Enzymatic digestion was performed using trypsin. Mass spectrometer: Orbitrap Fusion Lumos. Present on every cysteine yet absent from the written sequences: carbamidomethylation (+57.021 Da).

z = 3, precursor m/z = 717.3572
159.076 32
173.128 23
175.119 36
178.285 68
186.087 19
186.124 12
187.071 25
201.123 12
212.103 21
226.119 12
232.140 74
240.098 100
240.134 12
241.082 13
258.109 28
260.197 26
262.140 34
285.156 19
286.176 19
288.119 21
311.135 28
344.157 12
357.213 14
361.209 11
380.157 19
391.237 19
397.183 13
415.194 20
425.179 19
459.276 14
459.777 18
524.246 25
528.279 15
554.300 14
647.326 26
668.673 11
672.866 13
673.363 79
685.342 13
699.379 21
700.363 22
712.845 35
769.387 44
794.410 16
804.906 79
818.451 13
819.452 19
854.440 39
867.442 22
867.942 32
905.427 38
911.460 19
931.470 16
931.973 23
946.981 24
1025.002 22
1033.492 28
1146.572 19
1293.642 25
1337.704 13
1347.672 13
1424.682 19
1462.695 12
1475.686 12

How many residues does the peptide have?
Number of residues: 19.

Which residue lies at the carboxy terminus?
The residue is lysine (K).

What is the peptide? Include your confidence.
* EQANVALMFLTGRDNEVDK (99%)

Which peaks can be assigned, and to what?
y2 = 262.140 | y3 = 361.209 | y9 = 1033.492 | y10 = 1146.572 | y11 = 1293.642 | y11²⁺ = 647.326 | y12 = 1424.682 | y12²⁺ = 712.845 | y13²⁺ = 769.387 | y14²⁺ = 804.906 | y15²⁺ = 854.440 | y16²⁺ = 911.460 | y17²⁺ = 946.981 | b2 = 258.109 | b2-H2O = 240.098 | b2-NH3 = 241.082 | b3-H2O = 311.135 | b4-H2O = 425.179 | b5-H2O = 524.246 | int ANV = 285.156